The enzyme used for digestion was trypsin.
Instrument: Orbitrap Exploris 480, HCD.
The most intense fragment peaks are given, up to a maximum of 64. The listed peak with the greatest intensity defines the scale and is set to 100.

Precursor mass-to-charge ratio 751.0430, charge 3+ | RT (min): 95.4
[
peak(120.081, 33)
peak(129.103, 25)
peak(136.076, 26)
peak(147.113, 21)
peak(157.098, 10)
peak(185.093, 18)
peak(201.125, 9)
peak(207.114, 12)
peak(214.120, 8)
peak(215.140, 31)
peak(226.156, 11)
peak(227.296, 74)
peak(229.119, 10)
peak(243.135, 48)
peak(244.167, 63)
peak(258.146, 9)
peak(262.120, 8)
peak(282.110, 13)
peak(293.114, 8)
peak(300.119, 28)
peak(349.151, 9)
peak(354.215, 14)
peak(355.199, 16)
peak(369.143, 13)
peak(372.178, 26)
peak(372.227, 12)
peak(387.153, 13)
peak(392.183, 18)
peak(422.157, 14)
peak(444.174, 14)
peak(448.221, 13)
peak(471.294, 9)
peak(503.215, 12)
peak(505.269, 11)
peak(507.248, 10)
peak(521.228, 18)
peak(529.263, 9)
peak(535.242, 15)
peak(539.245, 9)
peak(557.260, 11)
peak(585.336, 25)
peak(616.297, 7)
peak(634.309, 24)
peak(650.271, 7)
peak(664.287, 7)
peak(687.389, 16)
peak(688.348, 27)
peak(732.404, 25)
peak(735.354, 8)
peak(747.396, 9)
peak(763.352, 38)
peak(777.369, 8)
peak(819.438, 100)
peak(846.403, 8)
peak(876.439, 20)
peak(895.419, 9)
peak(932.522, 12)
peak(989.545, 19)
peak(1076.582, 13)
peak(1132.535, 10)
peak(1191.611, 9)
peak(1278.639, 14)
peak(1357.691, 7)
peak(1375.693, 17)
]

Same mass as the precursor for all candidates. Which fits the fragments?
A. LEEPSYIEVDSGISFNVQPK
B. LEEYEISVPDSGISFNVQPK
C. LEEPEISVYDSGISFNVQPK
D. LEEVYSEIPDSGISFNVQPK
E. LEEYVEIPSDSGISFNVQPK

Answer: E
Matched fragment ions of the b and y series: 13 for A, 16 for B, 13 for C, 14 for D and 20 for E.

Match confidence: 99%
Marked peaks: 120.081 is immonium F; 129.103 is y1-H2O; 136.076 is immonium Y; 147.113 is y1; 157.098 is PS-CO internal; 185.093 is PS internal; 201.125 is IS internal; 214.120 is NV internal; 215.140 is a2; 226.156 is y2-H2O; 229.119 is VE internal; 243.135 is b2; 244.167 is y2; 258.146 is SGI internal; 262.120 is FN internal; 282.110 is PSD-H2O internal; 293.114 is EY internal; 300.119 is PSD internal; 349.151 is SFN internal; 354.215 is y3-H2O; 355.199 is y3-NH3; 372.178 is b3; 372.227 is y3; 387.153 is PSDS internal; 392.183 is EYV internal; 422.157 is EEY internal; 444.174 is PSDSG internal; 448.221 is SFNV internal; 471.294 is y4; 505.269 is YVEI internal; 507.248 is a4; 521.228 is EEYV internal; 535.242 is b4; 557.260 is PSDSGI internal; 585.336 is y5; 616.297 is b5-H2O; 634.309 is b5; 688.348 is y13^2; 732.404 is y6; 735.354 is a6; 763.352 is b6; 819.438 is y7; 876.439 is b7; 932.522 is y8; 989.545 is y9; 1076.582 is y10; 1191.611 is y11; 1278.639 is y12; 1357.691 is y13-H2O; 1375.693 is y13